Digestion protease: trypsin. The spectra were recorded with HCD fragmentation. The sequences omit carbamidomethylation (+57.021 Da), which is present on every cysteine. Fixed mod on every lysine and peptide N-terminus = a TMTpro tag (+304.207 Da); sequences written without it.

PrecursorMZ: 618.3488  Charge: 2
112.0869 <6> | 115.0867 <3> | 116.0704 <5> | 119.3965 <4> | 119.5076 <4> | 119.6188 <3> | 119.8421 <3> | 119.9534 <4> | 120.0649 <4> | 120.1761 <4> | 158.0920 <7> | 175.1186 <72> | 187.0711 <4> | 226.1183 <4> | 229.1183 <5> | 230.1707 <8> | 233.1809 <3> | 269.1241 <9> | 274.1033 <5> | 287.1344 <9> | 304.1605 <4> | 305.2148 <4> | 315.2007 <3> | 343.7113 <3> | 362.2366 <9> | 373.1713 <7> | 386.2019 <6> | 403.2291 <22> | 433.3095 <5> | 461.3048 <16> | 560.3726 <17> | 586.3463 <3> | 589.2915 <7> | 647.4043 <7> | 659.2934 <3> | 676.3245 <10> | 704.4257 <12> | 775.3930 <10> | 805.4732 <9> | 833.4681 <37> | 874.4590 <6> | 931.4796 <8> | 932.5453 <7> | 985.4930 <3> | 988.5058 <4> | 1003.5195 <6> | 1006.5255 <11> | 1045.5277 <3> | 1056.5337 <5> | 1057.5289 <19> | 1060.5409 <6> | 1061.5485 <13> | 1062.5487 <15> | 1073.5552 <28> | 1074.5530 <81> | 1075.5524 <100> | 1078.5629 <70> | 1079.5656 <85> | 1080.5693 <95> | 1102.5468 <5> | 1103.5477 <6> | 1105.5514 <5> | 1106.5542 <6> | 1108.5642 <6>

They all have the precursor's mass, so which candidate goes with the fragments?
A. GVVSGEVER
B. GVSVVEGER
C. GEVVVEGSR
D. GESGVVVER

(A)
Match counts for b and y ions: 13 for A, 9 for B, 3 for C and 7 for D.

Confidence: high
What each peak is:
112.0869	imm R-NH3
158.0920	y1-NH3
175.1186	y1
274.1033	SGE internal
287.1344	y2-NH3
304.1605	y2
305.2148	tag ion
362.2366	b1
373.1713	VSGE internal
386.2019	y3-NH3
403.2291	y3
433.3095	a2
461.3048	b2
560.3726	b3
589.2915	y5
647.4043	b4
659.2934	y6-NH3
676.3245	y6
704.4257	b5
775.3930	y7
805.4732	a6
833.4681	b6
874.4590	y8